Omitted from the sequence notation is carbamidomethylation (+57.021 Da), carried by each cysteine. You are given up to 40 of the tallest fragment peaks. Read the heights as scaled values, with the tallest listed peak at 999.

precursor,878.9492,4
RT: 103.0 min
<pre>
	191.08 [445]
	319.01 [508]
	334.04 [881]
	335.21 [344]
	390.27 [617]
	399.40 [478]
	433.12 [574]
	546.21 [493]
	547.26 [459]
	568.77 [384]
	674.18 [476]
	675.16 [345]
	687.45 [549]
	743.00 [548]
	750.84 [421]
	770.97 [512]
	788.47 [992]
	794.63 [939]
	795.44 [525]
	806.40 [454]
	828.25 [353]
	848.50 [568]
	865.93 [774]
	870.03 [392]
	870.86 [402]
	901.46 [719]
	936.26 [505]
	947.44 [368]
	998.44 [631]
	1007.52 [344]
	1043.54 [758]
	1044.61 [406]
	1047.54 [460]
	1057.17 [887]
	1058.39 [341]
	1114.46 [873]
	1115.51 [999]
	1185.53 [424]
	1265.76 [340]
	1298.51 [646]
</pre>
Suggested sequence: FADVLQPGNHGTTYGGN[Deamidated]PIATNTAAAALTAIIENK
Certainty: very low
Close rivals: FADVLQ[Deamidated]PGNHGTTYGGNPIATNTAAAALTAIIENK [very low]; FADVLQPGN[Deamidated]HGTTYGGNPIATNTAAAALTAIIENK [very low]; FADVLQPGNHGTTYGGNPIATN[Deamidated]TAAAALTAIIENK [very low]
Neutral mass: 3511.768 Da
Annotated peaks, assuming the first:
191.08	a(2)
334.04	b(3)
390.27	y(3)
433.12	b(4)
546.21	b(5)
568.77	b(11)²⁺
674.18	b(6)
687.45	y(6)
788.47	y(7)
828.25	b(8)
865.93	b(17)²⁺
901.46	y(8)
947.44	y(29)³⁺
1043.54	y(10)
1044.61	y(10) 13C
1057.17	b(21)²⁺
1114.46	y(11)
1185.53	y(12)

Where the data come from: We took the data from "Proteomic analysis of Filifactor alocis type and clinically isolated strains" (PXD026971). The sample derives from Filifactor alocis. Experimental condition: material: cells; medium: fastidious anaerobe agar; time: 3 days; extract: tryptic digest (PreOmics iST). Proteins were cut into peptides with trypsin. Instrument and fragmentation method: Orbitrap Fusion, HCD. The fragment scans are low resolution (about ±0.5 m/z).